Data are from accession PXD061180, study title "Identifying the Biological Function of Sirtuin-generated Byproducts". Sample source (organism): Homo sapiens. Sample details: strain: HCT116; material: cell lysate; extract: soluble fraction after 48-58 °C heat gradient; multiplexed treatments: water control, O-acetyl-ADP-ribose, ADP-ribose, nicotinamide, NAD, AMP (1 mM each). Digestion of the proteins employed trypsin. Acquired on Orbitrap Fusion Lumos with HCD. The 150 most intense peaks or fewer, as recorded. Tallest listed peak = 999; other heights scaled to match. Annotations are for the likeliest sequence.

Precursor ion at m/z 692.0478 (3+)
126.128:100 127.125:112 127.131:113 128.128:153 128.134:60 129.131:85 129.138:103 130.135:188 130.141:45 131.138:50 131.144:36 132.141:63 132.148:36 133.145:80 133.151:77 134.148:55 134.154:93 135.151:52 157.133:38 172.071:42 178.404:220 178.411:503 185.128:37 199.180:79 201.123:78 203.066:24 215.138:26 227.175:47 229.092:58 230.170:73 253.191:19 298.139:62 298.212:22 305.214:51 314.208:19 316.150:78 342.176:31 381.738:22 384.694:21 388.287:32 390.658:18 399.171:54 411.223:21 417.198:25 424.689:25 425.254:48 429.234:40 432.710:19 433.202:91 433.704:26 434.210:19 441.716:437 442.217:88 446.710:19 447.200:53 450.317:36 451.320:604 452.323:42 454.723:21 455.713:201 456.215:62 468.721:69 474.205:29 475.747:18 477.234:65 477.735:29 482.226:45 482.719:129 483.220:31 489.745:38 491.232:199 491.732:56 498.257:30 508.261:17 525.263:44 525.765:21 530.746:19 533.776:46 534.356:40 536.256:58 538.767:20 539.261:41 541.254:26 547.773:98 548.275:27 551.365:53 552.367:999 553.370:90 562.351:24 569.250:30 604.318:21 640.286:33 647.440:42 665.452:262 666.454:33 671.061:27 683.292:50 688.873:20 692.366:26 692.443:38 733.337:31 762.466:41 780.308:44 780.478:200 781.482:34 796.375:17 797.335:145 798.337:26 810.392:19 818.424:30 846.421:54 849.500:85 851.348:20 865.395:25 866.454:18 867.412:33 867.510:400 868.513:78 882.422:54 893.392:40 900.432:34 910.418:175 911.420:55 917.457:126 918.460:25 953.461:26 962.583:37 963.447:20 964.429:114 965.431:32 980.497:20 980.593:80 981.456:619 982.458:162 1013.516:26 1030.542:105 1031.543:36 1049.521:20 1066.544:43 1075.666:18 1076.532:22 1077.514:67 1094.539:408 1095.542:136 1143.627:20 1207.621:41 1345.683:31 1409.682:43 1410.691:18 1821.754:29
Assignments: [(126.128, "reporter"), (127.125, "reporter"), (127.131, "reporter"), (128.128, "reporter"), (128.134, "reporter"), (129.131, "reporter"), (129.138, "reporter"), (130.135, "reporter"), (130.141, "reporter"), (131.138, "reporter"), (131.144, "reporter"), (132.141, "reporter"), (132.148, "reporter"), (133.145, "reporter"), (133.151, "reporter"), (134.148, "reporter"), (134.154, "reporter"), (135.151, "reporter"), (157.133, "int IA-CO"), (172.071, "b2"), (185.128, "int IA"), (199.180, "int LL-CO"), (201.123, "int LS"), (203.066, "int SD"), (215.138, "int LT"), (227.175, "int LL"), (229.092, "b3"), (298.139, "int LSD-H2O"), (298.212, "int IAL"), (305.214, "tag ion"), (314.208, "int LLS"), (316.150, "int LSD"), (342.176, "b4"), (381.738, "y4-H2O++"), (390.658, "b8-NH3++"), (399.171, "b8++"), (417.198, "int SDLT"), (425.254, "y5-H2O++"), (429.234, "int LLSD"), (446.710, "b9-H2O++"), (447.200, "b9-NH3++"), (451.320, "y1"), (452.323, "y1 M+1"), (455.713, "b9++"), (456.215, "b9++ M+1"), (482.226, "b10-H2O++"), (482.719, "b10-NH3++"), (483.220, "b10-NH3++ M+1"), (491.232, "b10++"), (491.732, "b10++ M+1"), (508.261, "a6"), (534.356, "y2-H2O"), (536.256, "b6"), (538.767, "b11-H2O++"), (539.261, "b11-NH3++"), (547.773, "b11++"), (548.275, "b11++ M+1"), (552.367, "y2"), (553.370, "y2 M+1"), (604.318, "b12++"), (647.440, "y3-H2O"), (665.452, "y3"), (666.454, "y3 M+1"), (683.292, "b7"), (733.337, "b8-CH4SO"), (762.466, "y4-H2O"), (780.308, "b8-NH3"), (780.478, "y4"), (781.482, "y4 M+1"), (797.335, "b8"), (798.337, "b8 M+1"), (846.421, "b9-CH4SO"), (849.500, "y5-H2O"), (867.510, "y5"), (868.513, "y5 M+1"), (882.422, "a9"), (893.392, "b9-NH3"), (910.418, "b9"), (911.420, "b9 M+1"), (917.457, "b10-CH4SO"), (918.460, "b10-CH4SO M+1"), (953.461, "a10"), (962.583, "y6-H2O"), (963.447, "b10-H2O"), (964.429, "b10-NH3"), (965.431, "b10-NH3 M+1"), (980.593, "y6"), (981.456, "b10"), (982.458, "b10 M+1"), (1030.542, "b11-CH4SO"), (1031.543, "b11-CH4SO M+1"), (1066.544, "a11"), (1075.666, "y7-H2O"), (1076.532, "b11-H2O"), (1077.514, "b11-NH3"), (1094.539, "b11"), (1095.542, "b11 M+1"), (1143.627, "b12-CH4SO"), (1207.621, "b12"), (1345.683, "b14-CH4SO"), (1409.682, "b14"), (1410.691, "b14 M+1")]
Best candidate: NGGLGHM[Oxidation]NIALLSDLTK[TMTpro]
ID confidence: confident, 99%
Monoisotopic mass: 2073.1213 Da
Mass error: +0.1 ppm
Explained intensity: 78%
Organism: Homo sapiens
Stretches of unproven order: N1-G2, G5-H6